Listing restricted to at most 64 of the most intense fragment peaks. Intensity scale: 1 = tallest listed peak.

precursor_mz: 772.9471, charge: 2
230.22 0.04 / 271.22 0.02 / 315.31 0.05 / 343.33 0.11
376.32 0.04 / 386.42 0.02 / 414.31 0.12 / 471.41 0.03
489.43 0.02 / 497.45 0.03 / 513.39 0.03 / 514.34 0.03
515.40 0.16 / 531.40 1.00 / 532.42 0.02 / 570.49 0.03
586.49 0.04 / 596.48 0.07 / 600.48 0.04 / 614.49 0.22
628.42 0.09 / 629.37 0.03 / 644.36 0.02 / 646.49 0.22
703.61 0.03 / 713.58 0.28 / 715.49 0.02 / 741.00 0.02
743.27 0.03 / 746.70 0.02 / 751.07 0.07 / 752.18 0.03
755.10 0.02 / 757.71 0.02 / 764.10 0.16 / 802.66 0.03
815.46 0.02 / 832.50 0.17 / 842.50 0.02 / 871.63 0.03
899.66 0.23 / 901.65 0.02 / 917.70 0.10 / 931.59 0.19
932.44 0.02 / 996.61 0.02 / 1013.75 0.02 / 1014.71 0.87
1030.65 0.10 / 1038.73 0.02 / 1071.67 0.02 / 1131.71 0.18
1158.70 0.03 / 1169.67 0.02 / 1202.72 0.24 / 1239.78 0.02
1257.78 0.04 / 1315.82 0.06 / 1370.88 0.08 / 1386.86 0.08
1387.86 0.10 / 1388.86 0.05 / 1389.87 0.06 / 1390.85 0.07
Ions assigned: 531.40: y5+; 646.49: y6+; 832.50: y8+; 931.59: y9+; 1030.65: y10+; 1131.71: y11+; 1202.72: y12+; 343.33: b1+; 414.31: b2+; 515.40: b3+; 614.49: b4+; 713.58: b5+; 899.66: b7+; 1014.71: b8+; 1071.67: b9+; 1158.70: b10+; 1257.78: b11+; 1370.88: b12+; 513.39: y5-H2O+; 628.42: y6-H2O+; 497.45: b3-H2O+; 596.48: b4-H2O+; 996.61: b8-H2O+; 1239.78: b11-H2O+; 315.31: a1+; 386.42: a2+; 586.49: a4+; 871.63: a7+; 764.10: precursor-H2O++; 532.42: y5+ 13C; 932.44: y9+ 13C
Best match: [TMT6plex]-LATVVGEN[Deamidated]GSVLR
Confidence: 99%
Modified residues: a TMT 6/10/11-plex tag on the N-terminus and deamidation on N8; Formula: C64[13C]4H118N17[15N]O22; Calculated mass: 1543.8773 Da; Cleavages seen: 11 of 12; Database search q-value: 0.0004; Protein match: Inner centromere protein (INCENP, Q9NQS7); Position in protein: 110-122; Order not fixed by the main ion series: G6-E7

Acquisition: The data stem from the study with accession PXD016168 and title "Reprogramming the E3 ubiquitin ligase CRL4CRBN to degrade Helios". Biological source: Homo sapiens. Sample details: run type: fraction series; strain: Jurkat; material: cells; health: T-cell acute lymphoblastic leukemia cell line; time: 4 hours; tmt channels: vehicle (DMSO) x3, ALV1 1 µM, ALV2 1 µM; fraction: 12. Proteins were cut into peptides with trypsin. Run on Orbitrap Fusion Lumos, fragmented with CID. MS2 resolution: low (0.5 m/z tolerance).